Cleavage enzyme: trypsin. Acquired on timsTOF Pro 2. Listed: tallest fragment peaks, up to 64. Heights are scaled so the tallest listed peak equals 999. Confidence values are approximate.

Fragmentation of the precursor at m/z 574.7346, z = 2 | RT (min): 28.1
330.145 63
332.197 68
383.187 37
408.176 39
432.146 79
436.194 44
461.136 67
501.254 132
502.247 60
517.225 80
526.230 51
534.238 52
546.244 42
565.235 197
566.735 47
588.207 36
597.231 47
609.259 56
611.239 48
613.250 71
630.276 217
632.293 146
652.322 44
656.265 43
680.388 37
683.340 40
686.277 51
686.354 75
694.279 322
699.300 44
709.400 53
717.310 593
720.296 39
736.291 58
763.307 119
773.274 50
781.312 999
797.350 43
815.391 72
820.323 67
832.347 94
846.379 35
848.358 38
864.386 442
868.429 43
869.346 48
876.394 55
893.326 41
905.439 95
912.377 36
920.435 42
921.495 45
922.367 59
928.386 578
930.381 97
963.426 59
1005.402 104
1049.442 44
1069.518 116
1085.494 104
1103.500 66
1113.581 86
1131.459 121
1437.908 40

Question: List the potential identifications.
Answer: GYFSEEM(ox)NR
Confidence: 0.99

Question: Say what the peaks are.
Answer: 436.194: y3 | 565.235: y4 | 694.279: y5 | 717.310: y6-CH4SO | 763.307: y6-H2O | 781.312: y6 | 864.386: y7-CH4SO | 928.386: y7

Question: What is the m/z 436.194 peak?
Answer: The annotation at m/z 436.194 is y3, which stands for the last 3 residues (MNR), charge 1+.

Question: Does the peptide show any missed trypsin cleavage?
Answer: No missed sites.